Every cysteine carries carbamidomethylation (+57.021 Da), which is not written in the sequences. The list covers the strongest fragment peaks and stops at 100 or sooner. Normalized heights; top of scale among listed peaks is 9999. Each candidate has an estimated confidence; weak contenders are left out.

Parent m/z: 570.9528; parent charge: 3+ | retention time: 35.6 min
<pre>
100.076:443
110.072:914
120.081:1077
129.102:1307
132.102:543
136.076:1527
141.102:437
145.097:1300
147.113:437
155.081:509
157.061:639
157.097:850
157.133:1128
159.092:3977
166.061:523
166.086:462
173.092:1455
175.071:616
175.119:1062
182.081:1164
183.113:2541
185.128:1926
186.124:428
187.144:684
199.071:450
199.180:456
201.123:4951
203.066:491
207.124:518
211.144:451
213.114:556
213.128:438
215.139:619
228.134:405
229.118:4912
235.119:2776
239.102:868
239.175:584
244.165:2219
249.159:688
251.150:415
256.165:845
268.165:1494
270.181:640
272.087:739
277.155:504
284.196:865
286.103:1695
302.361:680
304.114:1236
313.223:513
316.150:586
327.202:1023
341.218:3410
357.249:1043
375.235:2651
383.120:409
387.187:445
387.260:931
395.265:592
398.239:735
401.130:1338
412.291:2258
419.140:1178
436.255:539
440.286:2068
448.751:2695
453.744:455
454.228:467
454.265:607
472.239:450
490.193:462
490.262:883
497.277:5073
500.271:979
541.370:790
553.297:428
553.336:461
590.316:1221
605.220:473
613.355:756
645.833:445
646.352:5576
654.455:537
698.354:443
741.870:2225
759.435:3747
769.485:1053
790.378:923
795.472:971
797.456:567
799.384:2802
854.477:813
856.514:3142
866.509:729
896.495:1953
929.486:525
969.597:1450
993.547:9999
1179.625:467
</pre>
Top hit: IDSSEWPHLGVDLSR, 99%
Formula: C75H115N21O25; Theoretical neutral mass: 1709.8373 Da; Precursor error: -0.4 ppm; Observed mass: 1709.837 Da; Termini: one end was not made by the enzyme; Order not shown by the fragments: S4-E5, G10-V11, L13-S14
Ion assignments:
993.547  y9
646.352  y6
497.277  y9++
201.123  a2
229.118  b2
159.092  imm W
759.435  y7
799.384  y14++
235.119  PH internal
448.751  y8++
375.235  y3
741.870  y13++
896.495  y8
286.103  SSE-H2O internal
129.102  GV-CO internal
304.114  SSE internal
590.316  y10++
419.140  DSSE internal
175.119  y1
790.378  y14-H2O++
110.072  imm H
490.262  y4
157.097  GV internal
270.181  LGV internal
157.061  SS-H2O internal
175.071  SS internal
316.150  b3
207.124  PH-CO internal
203.066  DS internal
1179.625  y10
490.193  SSEW internal
645.833  y11-H2O++
698.354  y12++
251.150  HL internal

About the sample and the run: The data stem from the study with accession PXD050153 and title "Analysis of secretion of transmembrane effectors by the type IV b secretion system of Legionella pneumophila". Material from Legionella pneumophila was analysed. Digestion: trypsin. The peptide ions were fragmented by HCD; the mass spectrometer was Q Exactive.